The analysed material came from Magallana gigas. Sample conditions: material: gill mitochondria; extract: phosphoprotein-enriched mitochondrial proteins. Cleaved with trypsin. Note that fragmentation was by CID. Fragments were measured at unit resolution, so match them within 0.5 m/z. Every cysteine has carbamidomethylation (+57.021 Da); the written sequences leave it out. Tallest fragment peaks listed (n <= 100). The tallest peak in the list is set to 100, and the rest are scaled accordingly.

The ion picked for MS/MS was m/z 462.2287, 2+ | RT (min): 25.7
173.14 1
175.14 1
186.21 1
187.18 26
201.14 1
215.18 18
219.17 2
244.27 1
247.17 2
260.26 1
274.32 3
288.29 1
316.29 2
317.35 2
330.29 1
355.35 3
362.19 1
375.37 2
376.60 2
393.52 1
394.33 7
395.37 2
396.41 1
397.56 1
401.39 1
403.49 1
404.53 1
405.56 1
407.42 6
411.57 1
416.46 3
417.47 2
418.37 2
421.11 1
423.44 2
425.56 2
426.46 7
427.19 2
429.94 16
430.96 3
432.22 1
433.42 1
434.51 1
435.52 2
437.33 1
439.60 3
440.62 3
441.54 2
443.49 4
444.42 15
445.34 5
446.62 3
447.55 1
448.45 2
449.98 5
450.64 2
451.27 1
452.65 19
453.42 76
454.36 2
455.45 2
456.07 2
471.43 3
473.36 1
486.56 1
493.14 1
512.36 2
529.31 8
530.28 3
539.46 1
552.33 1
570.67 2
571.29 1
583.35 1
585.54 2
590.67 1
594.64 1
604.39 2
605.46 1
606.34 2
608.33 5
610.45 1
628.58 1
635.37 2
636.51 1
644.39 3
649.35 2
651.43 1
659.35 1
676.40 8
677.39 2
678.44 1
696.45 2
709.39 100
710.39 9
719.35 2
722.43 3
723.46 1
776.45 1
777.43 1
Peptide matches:
1. TITDVCSK	0.95
PTMs: only the fixed ones
Formula: C37H66N10O15S
Calculated monoisotopic mass: 922.4430 Da
Precursor error: -0.1 ppm
Intensity explained: 52%
Cleavages seen: 4 of 7
Residues the ladder does not order: T1-I2, C6-K8
Assignments: 187.18 = a2; 215.18 = b2; 247.17 = y4²⁺; 355.35 = y6²⁺; 394.33 = y3; 395.37 = y3+i; 453.42 = parent-H2O²⁺; 530.28 = b5; 608.33 = y5; 709.39 = y6; 710.39 = y6+i